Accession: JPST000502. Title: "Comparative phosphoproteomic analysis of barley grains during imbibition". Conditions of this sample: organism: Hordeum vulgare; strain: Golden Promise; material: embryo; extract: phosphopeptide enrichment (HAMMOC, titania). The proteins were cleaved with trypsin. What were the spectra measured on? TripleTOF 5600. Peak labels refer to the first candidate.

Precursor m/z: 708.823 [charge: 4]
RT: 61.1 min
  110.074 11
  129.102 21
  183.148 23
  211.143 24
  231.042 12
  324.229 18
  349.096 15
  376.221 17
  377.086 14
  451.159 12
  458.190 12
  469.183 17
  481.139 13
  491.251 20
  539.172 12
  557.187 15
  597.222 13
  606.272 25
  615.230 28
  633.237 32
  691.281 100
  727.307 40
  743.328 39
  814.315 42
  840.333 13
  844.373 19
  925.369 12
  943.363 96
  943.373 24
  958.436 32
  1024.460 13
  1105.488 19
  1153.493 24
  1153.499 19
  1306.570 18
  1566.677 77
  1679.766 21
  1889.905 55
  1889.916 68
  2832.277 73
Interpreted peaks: y(3)+ (376.221) | y(4)+ (491.251) | y(5)+ (606.272) | y(6)+ (743.328) | y(7)+ (844.373) | y(8)+ (958.436) | y(9)+ (1105.488) | y(11)+ (1306.570) | y(12)++ (727.307) | y(13)+ (1566.677) | y(14)+ (1679.766) | y(16)+ (1889.905) | b(6)+ (943.363) | b(8)+ (1153.499) | y(1)-H2O+ (129.102) | b(6)-H2O+ (925.369) | int. PL-CO (183.148) | int. PL (211.143) | int. PLL (324.229) | immonium H (110.074)
Candidates:
1. KYGC(gsh)SVPLLLM(ox)NSFNTHDDTQK (0.80)